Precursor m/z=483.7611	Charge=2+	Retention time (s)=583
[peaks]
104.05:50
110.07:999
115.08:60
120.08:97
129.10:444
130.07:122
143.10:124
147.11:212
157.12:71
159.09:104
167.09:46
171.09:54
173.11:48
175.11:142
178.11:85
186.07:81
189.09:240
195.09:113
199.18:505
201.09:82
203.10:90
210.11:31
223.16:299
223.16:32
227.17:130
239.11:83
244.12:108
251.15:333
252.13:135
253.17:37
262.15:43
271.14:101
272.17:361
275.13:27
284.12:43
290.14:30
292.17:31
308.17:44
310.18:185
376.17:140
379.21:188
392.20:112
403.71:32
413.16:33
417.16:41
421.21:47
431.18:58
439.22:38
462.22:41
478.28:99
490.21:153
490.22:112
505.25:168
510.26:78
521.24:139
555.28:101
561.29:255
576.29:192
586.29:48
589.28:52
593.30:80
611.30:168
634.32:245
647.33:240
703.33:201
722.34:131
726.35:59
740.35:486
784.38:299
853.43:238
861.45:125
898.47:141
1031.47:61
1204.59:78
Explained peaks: 310.18 -> y2 +YK | 439.22 -> y3 +E | 510.26 -> y4 +A | 611.30 -> y5 +T | 740.35 -> y6 +E | 853.43 -> y7 +L | 227.17 -> b2 +LL | 292.17 -> y2-H2O | 421.21 -> y3-H2O | 593.30 -> y5-H2O | 722.34 -> y6-H2O | 199.18 -> a2
Putative peptide: LLETAEYK
Assignment confidence: 0.99
Formula: C44H71N9O15
Matched intensity: 20%
Cleavages seen: 6 of 7
Stretches of unproven order: Y7-K8
Looks chimeric with: HLAGVDDQGHLHAAGWSR (4+), giving 251.15 -> b2 | 262.15 -> y2 | 379.21 -> b4 | 478.28 -> b5 | 505.25 -> y4 | 576.29 -> y5 | 647.33 -> y6 | 784.38 -> y7

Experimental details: Proteins were digested with trypsin.